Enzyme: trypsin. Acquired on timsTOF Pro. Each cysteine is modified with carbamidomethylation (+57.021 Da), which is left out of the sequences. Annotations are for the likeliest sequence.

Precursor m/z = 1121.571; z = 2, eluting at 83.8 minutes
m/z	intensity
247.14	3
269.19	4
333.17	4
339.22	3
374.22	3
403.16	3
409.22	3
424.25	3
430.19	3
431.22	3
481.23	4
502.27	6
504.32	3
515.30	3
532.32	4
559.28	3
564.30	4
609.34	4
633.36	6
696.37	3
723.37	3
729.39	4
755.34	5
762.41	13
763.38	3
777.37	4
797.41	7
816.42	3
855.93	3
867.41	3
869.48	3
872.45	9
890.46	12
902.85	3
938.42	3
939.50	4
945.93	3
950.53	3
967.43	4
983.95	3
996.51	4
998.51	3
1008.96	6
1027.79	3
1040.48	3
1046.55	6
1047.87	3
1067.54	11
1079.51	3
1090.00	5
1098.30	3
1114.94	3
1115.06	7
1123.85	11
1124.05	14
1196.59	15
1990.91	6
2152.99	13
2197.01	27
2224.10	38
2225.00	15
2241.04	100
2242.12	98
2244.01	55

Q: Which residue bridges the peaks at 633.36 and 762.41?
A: Subtraction gives 129.05, which matches the residue mass of glutamate (E) (129.04).

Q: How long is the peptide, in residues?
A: Residues: 22.

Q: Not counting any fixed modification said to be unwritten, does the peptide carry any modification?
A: No, none to report.

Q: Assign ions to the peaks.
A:
- 409.22: y3
- 609.34: y5
- 696.37: y6
- 797.41: y7
- 939.50: y9
- 996.51: y10
- 1067.54: y11
- 1196.59: y12
- 855.93: y17++
- 532.32: b5
- 633.36: b6
- 762.41: b7
- 890.46: b8
- 1046.55: b10
- 872.45: b8-H2O
- 504.32: a5
- 2242.12: precursor

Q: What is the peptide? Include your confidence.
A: AFLSLTEQGVEAGAATSLSFSR - confident

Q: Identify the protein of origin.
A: Serpin peptidase inhibitor, clade G (C1 inhibitor), member 1 (LOC100135924, A0A8K9XK11, Oncorhynchus mykiss), residues 553 to 574; the same sequence is also encoded elsewhere (other genes: 3).

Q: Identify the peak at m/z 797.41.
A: The identity of the m/z 797.41 peak is y7: the last 7 residues (TSLSFSR), charge 1+.

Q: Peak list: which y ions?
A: y3, y5, y6, y7, y9, y10, y11, y12 and y17.